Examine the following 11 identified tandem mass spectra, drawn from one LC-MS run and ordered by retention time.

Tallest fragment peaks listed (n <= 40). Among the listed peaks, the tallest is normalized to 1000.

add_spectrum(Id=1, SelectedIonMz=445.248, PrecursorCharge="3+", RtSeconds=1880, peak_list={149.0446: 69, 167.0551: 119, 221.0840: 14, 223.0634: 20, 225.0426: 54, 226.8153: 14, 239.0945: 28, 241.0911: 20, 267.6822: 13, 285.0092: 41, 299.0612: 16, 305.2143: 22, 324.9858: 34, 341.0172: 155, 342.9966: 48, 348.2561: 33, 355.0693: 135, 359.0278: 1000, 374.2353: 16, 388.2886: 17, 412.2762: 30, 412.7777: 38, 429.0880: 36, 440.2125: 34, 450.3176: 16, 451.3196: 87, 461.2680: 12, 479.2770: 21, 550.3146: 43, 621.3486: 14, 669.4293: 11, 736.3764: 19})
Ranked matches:
- (tmtpro)-SSAADM(ox)K(tmtpro) (confidence 90%)
Modifications: a TMTpro tag on the N-terminus, oxidation on M6 and a TMTpro tag on K7
Theoretical neutral mass: 1332.7204 Da
Neutral mass: 1332.722 Da
Peak labels:
tag ion 305.21
y1 451.32
b2-H2O 461.27
b2 479.28
b3 550.31
b4 621.35
b5 736.38

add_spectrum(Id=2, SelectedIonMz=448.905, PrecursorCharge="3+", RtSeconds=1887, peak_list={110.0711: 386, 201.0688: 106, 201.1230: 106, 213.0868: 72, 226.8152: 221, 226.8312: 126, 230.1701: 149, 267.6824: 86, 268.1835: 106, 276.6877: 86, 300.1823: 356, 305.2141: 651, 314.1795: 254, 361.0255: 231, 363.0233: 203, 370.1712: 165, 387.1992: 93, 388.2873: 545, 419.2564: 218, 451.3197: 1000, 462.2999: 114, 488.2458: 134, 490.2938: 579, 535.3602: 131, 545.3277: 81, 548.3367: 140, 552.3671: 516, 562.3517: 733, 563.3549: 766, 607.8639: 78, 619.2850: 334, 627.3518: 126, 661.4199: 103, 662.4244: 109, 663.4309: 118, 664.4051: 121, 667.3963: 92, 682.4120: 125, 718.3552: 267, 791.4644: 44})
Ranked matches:
- (tmtpro)-NAHVMTPDR (confidence 99%)
Modifications: a TMTpro tag on the N-terminus
Theoretical neutral mass: 1343.6941 Da
Neutral mass: 1343.693 Da
Peak labels:
imm H 110.07
tag ion 305.21
b3^2 314.18
y3-NH3 370.17
y3 387.20
b1 419.26
a2 462.30
y4 488.25
b2 490.29
y5 619.29
b3 627.35
y6 718.36

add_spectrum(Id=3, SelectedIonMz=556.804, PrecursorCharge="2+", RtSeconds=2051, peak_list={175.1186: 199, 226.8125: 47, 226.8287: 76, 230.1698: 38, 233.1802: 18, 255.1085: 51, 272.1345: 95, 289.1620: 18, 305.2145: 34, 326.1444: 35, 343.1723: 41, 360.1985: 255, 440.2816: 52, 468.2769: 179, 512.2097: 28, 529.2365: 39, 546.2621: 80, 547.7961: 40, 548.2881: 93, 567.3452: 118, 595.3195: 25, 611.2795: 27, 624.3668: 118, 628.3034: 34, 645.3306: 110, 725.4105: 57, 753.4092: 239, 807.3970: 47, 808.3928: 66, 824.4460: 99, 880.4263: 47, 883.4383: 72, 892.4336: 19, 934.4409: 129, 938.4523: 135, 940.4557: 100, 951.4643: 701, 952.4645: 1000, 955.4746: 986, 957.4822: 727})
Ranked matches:
- (tmtpro)-YVGEANR (confidence 99%)
Modifications: a TMTpro tag on the N-terminus
Theoretical neutral mass: 1111.5947 Da
Neutral mass: 1111.593 Da
Peak labels:
y1 175.12
y2-NH3 272.13
y2 289.16
tag ion 305.21
y3-NH3 343.17
y3 360.20
a1 440.28
b1 468.28
y5-NH3 529.24
y5 546.26
parent-H2O^2 547.80
parent-NH3^2 548.29
b2 567.35
b3 624.37
y6-NH3 628.30
y6 645.33
a4 725.41
b4 753.41
b5 824.45

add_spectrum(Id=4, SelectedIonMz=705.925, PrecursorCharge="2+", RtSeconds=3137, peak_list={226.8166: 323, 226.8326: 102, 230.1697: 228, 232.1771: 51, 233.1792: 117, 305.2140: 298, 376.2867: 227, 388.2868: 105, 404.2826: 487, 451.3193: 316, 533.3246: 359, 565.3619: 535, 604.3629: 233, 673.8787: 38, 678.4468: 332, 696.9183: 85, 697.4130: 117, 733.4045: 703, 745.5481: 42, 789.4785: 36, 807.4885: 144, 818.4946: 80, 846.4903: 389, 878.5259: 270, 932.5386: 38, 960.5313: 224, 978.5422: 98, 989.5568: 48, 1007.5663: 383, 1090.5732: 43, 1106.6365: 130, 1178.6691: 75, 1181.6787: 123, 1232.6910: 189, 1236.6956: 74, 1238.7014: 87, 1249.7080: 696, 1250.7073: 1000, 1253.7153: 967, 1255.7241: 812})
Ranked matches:
- (tmtpro)-VEAEINK(tmtpro) (confidence 99%)
Modifications: a TMTpro tag on the N-terminus and a TMTpro tag on K7
Theoretical neutral mass: 1409.8375 Da
Neutral mass: 1409.835 Da
Peak labels:
tag ion 305.21
a1 376.29
b1 404.28
y1 451.32
b2 533.32
y2 565.36
b3 604.36
y3 678.45
parent-H2O^2 696.92
parent-NH3^2 697.41
b4 733.40
y4-H2O 789.48
y4 807.49
a5 818.49
b5 846.49
y5 878.53
a6 932.54
b6 960.53
y6-H2O 989.56
y6 1007.57

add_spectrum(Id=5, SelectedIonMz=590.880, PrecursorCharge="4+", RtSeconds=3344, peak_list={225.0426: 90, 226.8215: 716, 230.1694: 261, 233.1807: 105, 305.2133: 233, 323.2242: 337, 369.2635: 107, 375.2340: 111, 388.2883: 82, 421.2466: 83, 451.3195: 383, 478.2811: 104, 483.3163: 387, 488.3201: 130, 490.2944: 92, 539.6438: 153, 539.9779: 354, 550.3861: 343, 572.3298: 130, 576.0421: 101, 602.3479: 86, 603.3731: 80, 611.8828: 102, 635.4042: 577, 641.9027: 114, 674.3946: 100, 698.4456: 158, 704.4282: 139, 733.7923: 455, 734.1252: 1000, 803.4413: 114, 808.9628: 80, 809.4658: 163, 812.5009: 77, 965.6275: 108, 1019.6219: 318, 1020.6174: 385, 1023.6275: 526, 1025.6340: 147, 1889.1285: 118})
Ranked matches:
- (tmtpro)-K(tmtpro)LDIGSAK(tmtpro)PSK(tmtpro) (confidence 99%)
Modifications: a TMTpro tag on the N-terminus, a TMTpro tag on K1, a TMTpro tag on K8 and a TMTpro tag on K11
Theoretical neutral mass: 2359.4945 Da
Neutral mass: 2359.491 Da
Peak labels:
tag ion 305.21
b1^2 369.26
y1 451.32
b3^2 483.32
b8^3 576.04
b6-NH3^2 603.37
b6^2 611.88
y3 635.40
y7^2 641.90
y8^2 698.45
y10^2 812.50
b3 965.63

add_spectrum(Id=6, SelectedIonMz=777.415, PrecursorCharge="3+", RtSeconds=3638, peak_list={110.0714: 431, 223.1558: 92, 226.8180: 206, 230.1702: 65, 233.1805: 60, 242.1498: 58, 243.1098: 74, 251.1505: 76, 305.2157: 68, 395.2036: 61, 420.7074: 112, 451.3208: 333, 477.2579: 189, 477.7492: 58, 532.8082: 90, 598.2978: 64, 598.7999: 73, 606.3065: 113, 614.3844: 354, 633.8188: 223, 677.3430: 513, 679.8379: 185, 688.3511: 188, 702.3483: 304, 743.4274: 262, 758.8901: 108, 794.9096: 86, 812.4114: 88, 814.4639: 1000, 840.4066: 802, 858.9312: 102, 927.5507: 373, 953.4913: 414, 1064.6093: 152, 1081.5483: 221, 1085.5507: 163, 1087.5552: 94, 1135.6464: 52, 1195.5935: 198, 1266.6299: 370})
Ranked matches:
- (tmtpro)-GDEAYLQNAHIAEYK(tmtpro) (confidence 99%)
Modifications: a TMTpro tag on the N-terminus and a TMTpro tag on K15
Theoretical neutral mass: 2329.2200 Da
Neutral mass: 2329.223 Da
Peak labels:
imm H 110.07
internal HI-CO 223.16
internal LQ 242.15
internal QN 243.11
internal HI 251.15
tag ion 305.22
y1 451.32
y6^2 532.81
b3 606.31
y2 614.38
b4 677.34
b10^2 702.35
y3 743.43
b11^2 758.89
a5 812.41
y4 814.46
b5 840.41
b13^2 858.93
y5 927.55
b6 953.49
y6 1064.61
b7 1081.55
y7 1135.65
b8 1195.59
b9 1266.63

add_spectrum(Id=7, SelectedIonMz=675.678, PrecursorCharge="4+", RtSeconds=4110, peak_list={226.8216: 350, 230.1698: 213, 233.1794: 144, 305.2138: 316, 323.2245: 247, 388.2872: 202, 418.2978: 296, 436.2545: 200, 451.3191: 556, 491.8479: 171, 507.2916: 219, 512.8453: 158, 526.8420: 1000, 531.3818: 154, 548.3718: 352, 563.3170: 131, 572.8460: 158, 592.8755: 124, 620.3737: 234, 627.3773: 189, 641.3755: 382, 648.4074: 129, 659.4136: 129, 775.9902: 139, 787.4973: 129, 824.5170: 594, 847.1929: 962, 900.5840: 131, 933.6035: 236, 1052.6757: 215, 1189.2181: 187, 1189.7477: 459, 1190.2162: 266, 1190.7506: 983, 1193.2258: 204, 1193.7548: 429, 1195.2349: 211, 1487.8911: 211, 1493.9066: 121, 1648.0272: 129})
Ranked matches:
- (tmtpro)-MALK(tmtpro)PPAVVSDK(tmtpro)VK(tmtpro) (confidence 99%)
Modifications: a TMTpro tag on the N-terminus, a TMTpro tag on K4, a TMTpro tag on K12 and a TMTpro tag on K14
Theoretical neutral mass: 2698.6926 Da
Neutral mass: 2698.683 Da
Peak labels:
tag ion 305.21
b1 436.25
y1 451.32
y3^2 491.85
b2 507.29
b4^2 526.84
y5^2 592.88
b3 620.37
b7^2 659.41
y9^2 775.99
y10^2 824.52
b4 1052.68
y10 1648.03

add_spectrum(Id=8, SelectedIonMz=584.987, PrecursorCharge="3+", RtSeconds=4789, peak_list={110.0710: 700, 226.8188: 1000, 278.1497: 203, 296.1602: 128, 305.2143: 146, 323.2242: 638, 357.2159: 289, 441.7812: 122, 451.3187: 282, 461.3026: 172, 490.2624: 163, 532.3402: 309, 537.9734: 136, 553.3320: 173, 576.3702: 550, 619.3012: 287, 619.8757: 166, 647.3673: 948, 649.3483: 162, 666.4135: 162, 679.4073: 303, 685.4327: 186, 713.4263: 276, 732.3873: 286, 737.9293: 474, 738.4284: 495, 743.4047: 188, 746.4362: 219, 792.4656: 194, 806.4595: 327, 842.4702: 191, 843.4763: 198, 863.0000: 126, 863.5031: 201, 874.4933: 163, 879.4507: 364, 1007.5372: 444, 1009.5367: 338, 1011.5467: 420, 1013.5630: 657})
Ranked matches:
- (tmtpro)-GVADVQFLEEVSR (confidence 99%)
Modifications: a TMTpro tag on the N-terminus
Theoretical neutral mass: 1751.9379 Da
Neutral mass: 1751.939 Da
Peak labels:
tag ion 305.21
b2 461.30
y4 490.26
b3 532.34
y5 619.30
b4 647.37
y6 732.39
b5 746.44
b6 874.49
y7 879.45

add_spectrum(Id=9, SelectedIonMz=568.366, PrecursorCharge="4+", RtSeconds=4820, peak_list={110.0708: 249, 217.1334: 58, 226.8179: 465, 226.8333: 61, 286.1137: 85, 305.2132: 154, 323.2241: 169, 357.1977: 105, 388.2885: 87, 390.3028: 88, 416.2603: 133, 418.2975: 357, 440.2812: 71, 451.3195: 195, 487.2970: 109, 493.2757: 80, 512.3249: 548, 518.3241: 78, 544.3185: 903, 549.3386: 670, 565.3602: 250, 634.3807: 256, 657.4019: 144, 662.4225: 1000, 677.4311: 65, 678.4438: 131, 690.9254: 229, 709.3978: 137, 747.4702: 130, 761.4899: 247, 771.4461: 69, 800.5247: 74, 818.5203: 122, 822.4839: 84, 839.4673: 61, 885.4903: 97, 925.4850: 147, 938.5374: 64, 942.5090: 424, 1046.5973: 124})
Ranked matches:
- (tmtpro)-QTGK(tmtpro)PFLLVINK(tmtpro) (confidence 99%)
Modifications: a TMTpro tag on the N-terminus, a TMTpro tag on K4 and a TMTpro tag on K12
Theoretical neutral mass: 2269.4344 Da
Neutral mass: 2269.435 Da
Peak labels:
tag ion 305.21
internal LVIN 440.28
y1 451.32
b4^2 512.32
y2 565.36
b6^2 634.38
internal K(tmtpro)PF 677.43
y3 678.44
b7^2 690.93
b8^2 747.47
Probably mixed in: (tmtpro)-IMLVGGGNIGAGLAR (3+), giving y4 416.26, y5 487.30, y6 544.32, b2 549.34, y7 657.40, b3 662.42, b4 761.49, y8 771.45, y10 885.49, y11 942.51, b8 1046.60

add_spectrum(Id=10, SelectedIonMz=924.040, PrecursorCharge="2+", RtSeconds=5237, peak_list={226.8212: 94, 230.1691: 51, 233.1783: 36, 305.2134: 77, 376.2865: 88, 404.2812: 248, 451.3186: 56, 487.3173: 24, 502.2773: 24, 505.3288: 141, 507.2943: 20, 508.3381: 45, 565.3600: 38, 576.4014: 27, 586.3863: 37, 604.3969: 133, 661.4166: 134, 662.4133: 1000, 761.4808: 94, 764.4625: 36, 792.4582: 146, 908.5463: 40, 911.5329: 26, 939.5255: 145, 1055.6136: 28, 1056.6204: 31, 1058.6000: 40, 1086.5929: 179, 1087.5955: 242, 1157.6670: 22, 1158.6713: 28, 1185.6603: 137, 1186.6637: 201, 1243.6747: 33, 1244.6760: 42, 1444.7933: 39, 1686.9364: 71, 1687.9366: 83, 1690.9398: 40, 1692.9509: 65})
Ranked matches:
- (tmtpro)-VTVGMFFVPGGK(tmtpro) (confidence 99%)
Modifications: a TMTpro tag on the N-terminus and a TMTpro tag on K12
Theoretical neutral mass: 1846.0672 Da
Neutral mass: 1846.065 Da
Peak labels:
tag ion 305.21
a1 376.29
b1 404.28
y1 451.32
b2-H2O 487.32
b2 505.33
y2 508.34
y3 565.36
a3 576.40
b3-H2O 586.39
b3 604.40
b4 661.42
y4 662.41
y5 761.48
a5 764.46
b5 792.46
y6 908.55
a6 911.53
b6 939.53
y7 1055.61
y7 iso1 1056.62
a7 1058.60
b7 1086.59
b7 iso1 1087.60
a8 1157.67
a8 iso1 1158.67
b8 1185.66
y8 1186.66
y9 1243.67
y9 iso1 1244.68

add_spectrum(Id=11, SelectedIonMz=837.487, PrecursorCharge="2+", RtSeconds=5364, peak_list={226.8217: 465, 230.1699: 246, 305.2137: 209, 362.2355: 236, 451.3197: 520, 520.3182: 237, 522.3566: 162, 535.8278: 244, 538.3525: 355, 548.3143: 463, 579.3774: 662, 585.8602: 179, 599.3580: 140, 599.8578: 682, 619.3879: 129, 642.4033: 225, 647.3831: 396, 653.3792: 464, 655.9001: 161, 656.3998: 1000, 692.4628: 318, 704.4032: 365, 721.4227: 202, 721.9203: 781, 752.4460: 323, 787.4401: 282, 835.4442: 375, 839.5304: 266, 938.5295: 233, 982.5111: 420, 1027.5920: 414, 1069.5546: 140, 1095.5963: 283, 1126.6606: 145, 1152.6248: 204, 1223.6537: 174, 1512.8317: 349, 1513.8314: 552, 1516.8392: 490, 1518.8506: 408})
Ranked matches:
- (tmtpro)-GWVGMFLGAK(tmtpro) (confidence 99%)
Modifications: a TMTpro tag on the N-terminus and a TMTpro tag on K10
Theoretical neutral mass: 1672.9620 Da
Neutral mass: 1672.959 Da
Peak labels:
tag ion 305.21
b1 362.24
y1 451.32
a2 520.32
y2 522.36
b2 548.31
y3 579.38
a3 619.39
b3 647.38
y4 692.46
b4 704.40
b5 835.44
y5 839.53
b6 982.51
y7 1027.59
b7 1095.60
y8 1126.66
b8 1152.62
b9 1223.65

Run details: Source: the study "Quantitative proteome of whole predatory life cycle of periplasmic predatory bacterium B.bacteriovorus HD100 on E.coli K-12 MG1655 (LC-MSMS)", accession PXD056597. Source species: Bdellovibrio bacteriovorus HD100. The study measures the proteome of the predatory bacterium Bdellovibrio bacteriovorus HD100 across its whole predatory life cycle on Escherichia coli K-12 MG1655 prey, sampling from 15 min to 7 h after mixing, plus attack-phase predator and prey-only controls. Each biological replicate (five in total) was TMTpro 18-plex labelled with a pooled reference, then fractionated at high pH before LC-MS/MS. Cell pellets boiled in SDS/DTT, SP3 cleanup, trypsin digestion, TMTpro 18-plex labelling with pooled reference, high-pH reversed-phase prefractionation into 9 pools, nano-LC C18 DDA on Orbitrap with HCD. Experimental condition: strain: HD100 and K-12 MG1655; material: cell pellet; genotype: wild type; medium: Ca/HEPES buffer. The enzyme used for digestion was trypsin. Measurements were performed with Orbitrap Fusion Lumos as the instrument.